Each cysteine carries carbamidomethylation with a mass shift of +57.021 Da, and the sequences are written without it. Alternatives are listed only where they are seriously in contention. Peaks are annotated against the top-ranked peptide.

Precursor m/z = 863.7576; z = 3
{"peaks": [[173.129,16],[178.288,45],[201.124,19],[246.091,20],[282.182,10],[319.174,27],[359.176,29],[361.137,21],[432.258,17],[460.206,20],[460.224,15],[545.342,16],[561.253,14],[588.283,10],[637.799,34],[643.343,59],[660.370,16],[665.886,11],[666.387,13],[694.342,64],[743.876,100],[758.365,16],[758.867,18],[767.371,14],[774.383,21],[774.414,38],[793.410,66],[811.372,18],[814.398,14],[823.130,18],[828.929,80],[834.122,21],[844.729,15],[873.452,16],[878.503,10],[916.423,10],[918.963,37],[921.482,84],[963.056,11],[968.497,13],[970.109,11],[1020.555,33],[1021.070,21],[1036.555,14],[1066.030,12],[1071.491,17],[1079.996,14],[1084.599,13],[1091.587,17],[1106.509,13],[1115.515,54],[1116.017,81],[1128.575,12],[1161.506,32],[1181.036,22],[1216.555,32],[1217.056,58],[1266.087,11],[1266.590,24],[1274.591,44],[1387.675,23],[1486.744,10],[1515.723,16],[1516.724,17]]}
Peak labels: 246.091 -> b2; 359.176 -> b3; 460.224 -> b4; 588.283 -> b6; 1161.506 -> b12; 1274.591 -> b13; 1387.675 -> b14; 1486.744 -> b15
Assignment: NMITGAAQMDGAILVVAATDGPM(ox)PQT
Estimated confidence: 85%
Calculated mass: 2588.2284 Da | Share of listed intensity explained: 11% | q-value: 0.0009 | Protein match: Elongation factor Tu (tufA, P0A6N3) | Position in protein: 91-116 | Precursor neutral mass: 2588.251 Da | Specificity: one end was not made by the enzyme

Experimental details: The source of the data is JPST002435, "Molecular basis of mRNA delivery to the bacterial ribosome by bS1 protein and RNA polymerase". The origin of the sample is Escherichia coli. The sample: fraction: peptide SEC fraction 7. Peptides were produced with trypsin as the protease. Run on Orbitrap Fusion Lumos, fragmented with HCD.